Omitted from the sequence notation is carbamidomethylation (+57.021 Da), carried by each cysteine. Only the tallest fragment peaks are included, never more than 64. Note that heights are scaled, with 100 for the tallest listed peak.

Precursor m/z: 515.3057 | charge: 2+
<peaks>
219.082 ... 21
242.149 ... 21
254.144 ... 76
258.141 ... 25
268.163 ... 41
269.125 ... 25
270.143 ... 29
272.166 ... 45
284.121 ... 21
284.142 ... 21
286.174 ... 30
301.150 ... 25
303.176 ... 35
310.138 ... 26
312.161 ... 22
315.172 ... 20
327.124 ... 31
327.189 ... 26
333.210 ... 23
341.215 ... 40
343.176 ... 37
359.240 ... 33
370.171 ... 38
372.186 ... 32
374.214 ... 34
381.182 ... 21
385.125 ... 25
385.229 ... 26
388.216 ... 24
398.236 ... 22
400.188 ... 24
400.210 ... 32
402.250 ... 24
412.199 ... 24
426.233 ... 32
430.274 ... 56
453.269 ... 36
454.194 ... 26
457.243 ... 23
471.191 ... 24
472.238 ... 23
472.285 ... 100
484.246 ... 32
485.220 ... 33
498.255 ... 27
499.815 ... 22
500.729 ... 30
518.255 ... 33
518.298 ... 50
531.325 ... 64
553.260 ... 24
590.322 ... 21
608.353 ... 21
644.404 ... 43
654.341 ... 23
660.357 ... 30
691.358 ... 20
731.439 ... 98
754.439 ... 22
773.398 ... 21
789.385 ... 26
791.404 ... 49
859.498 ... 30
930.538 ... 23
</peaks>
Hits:
1. VAQSITAAIR (prob. 99%)
Chemical formula: C44H80N14O14; Theoretical neutral mass: 1028.5978 Da; Precursor mass error: -1.0 ppm; Explained intensity: 18%; Backbone bonds with an ion: 7 of 9; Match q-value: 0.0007
Ion assignments: {"359.24": "y_3", "430.27": "y_4", "531.33": "y_5", "644.40": "y_6", "654.34": "b_7-NH3", "731.44": "y_7", "859.50": "y_8", "930.54": "y_9"}

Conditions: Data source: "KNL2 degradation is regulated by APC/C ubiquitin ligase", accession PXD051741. The sample under study is from Arabidopsis thaliana. Sample details: extract: IgG bead affinity purification, in-gel tryptic digest. Peptides were produced with trypsin as the protease. For these measurements the instrument was maXis.